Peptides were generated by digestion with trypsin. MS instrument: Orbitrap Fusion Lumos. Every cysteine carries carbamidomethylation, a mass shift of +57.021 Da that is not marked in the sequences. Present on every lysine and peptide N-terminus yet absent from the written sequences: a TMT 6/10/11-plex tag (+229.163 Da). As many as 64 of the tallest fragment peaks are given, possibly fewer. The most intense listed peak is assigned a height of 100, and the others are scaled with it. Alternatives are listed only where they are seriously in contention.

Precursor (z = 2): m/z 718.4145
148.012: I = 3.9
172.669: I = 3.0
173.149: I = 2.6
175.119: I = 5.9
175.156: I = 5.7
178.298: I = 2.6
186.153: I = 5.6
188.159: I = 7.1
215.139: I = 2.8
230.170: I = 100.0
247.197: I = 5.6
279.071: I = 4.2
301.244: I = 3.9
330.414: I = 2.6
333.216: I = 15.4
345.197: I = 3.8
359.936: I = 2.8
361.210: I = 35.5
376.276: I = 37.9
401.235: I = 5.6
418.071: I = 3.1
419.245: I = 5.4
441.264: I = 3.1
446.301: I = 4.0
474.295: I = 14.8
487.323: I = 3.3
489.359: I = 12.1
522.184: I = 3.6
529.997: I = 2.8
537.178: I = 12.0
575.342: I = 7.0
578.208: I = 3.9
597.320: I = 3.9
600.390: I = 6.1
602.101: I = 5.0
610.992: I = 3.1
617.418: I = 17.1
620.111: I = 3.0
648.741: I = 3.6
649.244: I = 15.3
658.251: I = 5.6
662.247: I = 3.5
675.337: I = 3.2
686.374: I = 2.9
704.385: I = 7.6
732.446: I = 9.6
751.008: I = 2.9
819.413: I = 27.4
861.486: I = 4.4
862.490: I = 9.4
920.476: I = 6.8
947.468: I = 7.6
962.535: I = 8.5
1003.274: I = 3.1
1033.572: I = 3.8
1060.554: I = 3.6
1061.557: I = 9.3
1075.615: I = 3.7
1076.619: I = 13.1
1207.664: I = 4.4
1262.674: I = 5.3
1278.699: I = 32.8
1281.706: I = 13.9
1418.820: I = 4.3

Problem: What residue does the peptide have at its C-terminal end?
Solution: K, lysine.

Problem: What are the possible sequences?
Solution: MLTEDQIK
P(correct): 99%

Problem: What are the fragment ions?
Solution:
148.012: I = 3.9 n/a
172.669: I = 3.0 n/a
173.149: I = 2.6 n/a
175.119: I = 5.9 n/a
175.156: I = 5.7 n/a
178.298: I = 2.6 n/a
186.153: I = 5.6 n/a
188.159: I = 7.1 n/a
215.139: I = 2.8 n/a
230.170: I = 100.0 tag ion
247.197: I = 5.6 n/a
279.071: I = 4.2 n/a
301.244: I = 3.9 n/a
330.414: I = 2.6 n/a
333.216: I = 15.4 a1
345.197: I = 3.8 n/a
359.936: I = 2.8 n/a
361.210: I = 35.5 b1
376.276: I = 37.9 y1
401.235: I = 5.6 n/a
418.071: I = 3.1 n/a
419.245: I = 5.4 n/a
441.264: I = 3.1 n/a
446.301: I = 4.0 a2
474.295: I = 14.8 b2
487.323: I = 3.3 n/a
489.359: I = 12.1 y2
522.184: I = 3.6 n/a
529.997: I = 2.8 n/a
537.178: I = 12.0 n/a
575.342: I = 7.0 b3
578.208: I = 3.9 n/a
597.320: I = 3.9 n/a
600.390: I = 6.1 y3-NH3
602.101: I = 5.0 n/a
610.992: I = 3.1 n/a
617.418: I = 17.1 y3
620.111: I = 3.0 n/a
648.741: I = 3.6 n/a
649.244: I = 15.3 n/a
658.251: I = 5.6 n/a
662.247: I = 3.5 n/a
675.337: I = 3.2 n/a
686.374: I = 2.9 b4-H2O
704.385: I = 7.6 b4
732.446: I = 9.6 y4
751.008: I = 2.9 n/a
819.413: I = 27.4 b5
861.486: I = 4.4 y5
862.490: I = 9.4 n/a
920.476: I = 6.8 n/a
947.468: I = 7.6 b6
962.535: I = 8.5 y6
1003.274: I = 3.1 n/a
1033.572: I = 3.8 n/a
1060.554: I = 3.6 b7
1061.557: I = 9.3 n/a
1075.615: I = 3.7 y7
1076.619: I = 13.1 n/a
1207.664: I = 4.4 n/a
1262.674: I = 5.3 n/a
1278.699: I = 32.8 n/a
1281.706: I = 13.9 n/a
1418.820: I = 4.3 n/a